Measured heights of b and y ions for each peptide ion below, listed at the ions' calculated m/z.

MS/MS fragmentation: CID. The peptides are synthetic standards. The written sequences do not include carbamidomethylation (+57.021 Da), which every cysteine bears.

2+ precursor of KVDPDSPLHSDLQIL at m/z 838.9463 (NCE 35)
(245.186, 1) (y2)
(343.198, 10) (b3)
(370.185, 1) (b7^2+)
(373.245, 1) (y3)
(413.227, 1) (y7^2+)
(440.250, 1) (b4)
(486.329, 1) (y4)
(495.256, 1) (b9^2+)
(518.295, 1) (y9^2+)
(555.277, 8) (b5)
(596.286, 2) (b11^2+)
(601.356, 1) (y5)
(619.325, 1) (y11^2+)
(642.309, 4) (b6)
(652.828, 3) (b12^2+)
(667.851, 2) (y12^2+)
(688.388, 1) (y6)
(716.857, 51) (b13^2+)
(725.365, 1) (y13^2+)
(739.362, 1) (b7)
(773.399, 100) (b14^2+)
(825.446, 4) (y7)
(852.446, 3) (b8)
(938.531, 1) (y8)
(989.505, 8) (b9)
(1035.583, 5) (y9)
(1076.537, 2) (b10)
(1122.615, 9) (y10)
(1191.564, 7) (b11)
(1237.642, 1) (y11)
(1304.648, 6) (b12)
(1334.695, 24) (y12)
(1432.707, 2) (b13)
(1449.722, 2) (y13)
(1548.790, 1) (y14)

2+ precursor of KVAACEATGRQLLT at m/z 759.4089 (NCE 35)
(228.171, 1) (b2)
(233.150, 1) (y2)
(299.208, 1) (b3)
(346.234, 1) (y3)
(370.245, 2) (b4)
(416.205, 1) (b8^2+)
(430.253, 1) (y8^2+)
(444.716, 1) (b9^2+)
(474.292, 1) (y4)
(522.766, 2) (b10^2+)
(530.276, 1) (b5)
(574.790, 1) (y10^2+)
(586.796, 7) (b11^2+)
(610.309, 1) (y11^2+)
(630.393, 4) (y5)
(643.338, 35) (b12^2+)
(645.827, 1) (y12^2+)
(659.318, 5) (b6)
(687.415, 12) (y6)
(695.361, 6) (y13^2+)
(699.880, 100) (b13^2+)
(730.355, 6) (b7)
(788.462, 12) (y7)
(831.403, 4) (b8)
(859.500, 9) (y8)
(888.424, 2) (b9)
(988.542, 9) (y9)
(1044.526, 6) (b10)
(1148.573, 9) (y10)
(1172.584, 3) (b11)
(1219.610, 8) (y11)
(1285.668, 1) (b12)
(1290.647, 16) (y12)
(1389.715, 5) (y13)
(1398.752, 1) (b13)

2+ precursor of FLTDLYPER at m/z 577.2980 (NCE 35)
(175.119, 1) (y1)
(261.160, 32) (b2)
(282.642, 1) (y4^2+)
(304.162, 1) (y2)
(339.184, 1) (y5^2+)
(362.207, 12) (b3)
(401.214, 72) (y3)
(447.222, 10) (y7^2+)
(477.234, 15) (b4)
(503.764, 1) (y8^2+)
(564.278, 76) (y4)
(590.318, 23) (b5)
(677.362, 19) (y5)
(753.382, 33) (b6)
(792.389, 24) (y6)
(850.435, 1) (b7)
(893.436, 100) (y7)
(979.477, 1) (b8)
(1006.520, 1) (y8)

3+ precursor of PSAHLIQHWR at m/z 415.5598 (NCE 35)
(175.119, 17) (y1)
(181.103, 1) (y2^2+)
(185.092, 11) (b2)
(197.098, 4) (b4^2+)
(249.632, 11) (y3^2+)
(253.640, 10) (b5^2+)
(256.129, 2) (b3)
(310.182, 14) (b6^2+)
(313.662, 5) (y4^2+)
(361.198, 18) (y2)
(370.204, 18) (y5^2+)
(374.211, 22) (b7^2+)
(393.188, 38) (b4)
(426.746, 44) (y6^2+)
(495.275, 24) (y7^2+)
(498.257, 37) (y3)
(506.272, 33) (b5)
(530.794, 49) (y8^2+)
(535.780, 8) (b9^2+)
(574.310, 100) (y9^2+)
(619.356, 12) (b6)
(626.316, 49) (y4)
(739.400, 5) (y5)
(747.415, 2) (b7)
(852.484, 4) (y6)

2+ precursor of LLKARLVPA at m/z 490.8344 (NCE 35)
(187.108, 51) (y2)
(227.175, 5) (b2)
(286.176, 1) (y3)
(291.708, 1) (b5^2+)
(348.250, 1) (b6^2+)
(355.270, 1) (b3)
(377.750, 30) (y7^2+)
(397.784, 13) (b7^2+)
(426.307, 1) (b4)
(434.292, 7) (y8^2+)
(446.311, 14) (b8^2+)
(555.361, 2) (y5)
(582.409, 1) (b5)
(626.398, 12) (y6)
(695.493, 2) (b6)
(754.493, 17) (y7)
(794.561, 100) (b7)
(867.577, 1) (y8)
(891.614, 1) (b8)

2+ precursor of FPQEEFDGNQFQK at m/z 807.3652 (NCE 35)
(245.128, 2) (b2)
(275.171, 3) (y2)
(361.185, 1) (y6^2+)
(373.187, 5) (b3)
(418.698, 1) (y7^2+)
(422.240, 10) (y3)
(492.233, 3) (y8^2+)
(502.230, 15) (b4)
(550.298, 8) (y4)
(556.754, 1) (y9^2+)
(621.275, 2) (y10^2+)
(631.272, 25) (b5)
(664.341, 14) (y5)
(685.305, 9) (y11^2+)
(721.363, 65) (y6)
(733.831, 100) (y12^2+)
(778.341, 18) (b6)
(836.390, 41) (y7)
(893.368, 43) (b7)
(950.389, 2) (b8)
(983.458, 54) (y8)
(1064.432, 4) (b9)
(1112.501, 36) (y9)
(1192.491, 13) (b10)
(1241.543, 34) (y10)
(1339.559, 7) (b11)
(1369.602, 17) (y11)
(1466.655, 2) (y12)
(1467.618, 11) (b12)

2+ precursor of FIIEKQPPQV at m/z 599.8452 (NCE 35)
(246.145, 2) (y2)
(261.160, 37) (b2)
(316.194, 1) (b5^2+)
(343.198, 11) (y3)
(374.244, 11) (b3)
(380.224, 1) (b6^2+)
(413.227, 1) (y7^2+)
(428.750, 1) (b7^2+)
(440.250, 100) (y4)
(469.769, 60) (y8^2+)
(477.276, 1) (b8^2+)
(503.286, 15) (b4)
(526.311, 4) (y9^2+)
(541.306, 40) (b9^2+)
(568.309, 12) (y5)
(631.381, 13) (b5)
(696.404, 30) (y6)
(759.440, 77) (b6)
(825.446, 44) (y7)
(856.493, 7) (b7)
(938.531, 82) (y8)
(953.545, 8) (b8)
(1051.615, 1) (y9)
(1081.604, 2) (b9)

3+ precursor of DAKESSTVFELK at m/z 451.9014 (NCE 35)
(147.113, 1) (y1)
(158.087, 1) (b3^2+)
(187.071, 2) (b2)
(195.123, 1) (y3^2+)
(260.197, 7) (y2)
(266.124, 1) (b5^2+)
(268.658, 12) (y4^2+)
(309.640, 3) (b6^2+)
(315.166, 4) (b3)
(318.192, 24) (y5^2+)
(360.164, 9) (b7^2+)
(368.716, 17) (y6^2+)
(389.239, 6) (y3)
(409.698, 35) (b8^2+)
(412.232, 2) (y7^2+)
(444.209, 1) (b4)
(483.232, 4) (b9^2+)
(520.269, 1) (y9^2+)
(531.241, 2) (b5)
(536.308, 100) (y4)
(547.754, 4) (b10^2+)
(584.316, 9) (y10^2+)
(604.296, 6) (b11^2+)
(618.273, 9) (b6)
(635.376, 24) (y5)
(719.321, 22) (b7)
(736.424, 5) (y6)
(818.389, 5) (b8)
(823.456, 1) (y7)
(910.488, 1) (y8)
(965.457, 1) (b9)
(1039.531, 1) (y9)
(1094.500, 1) (b10)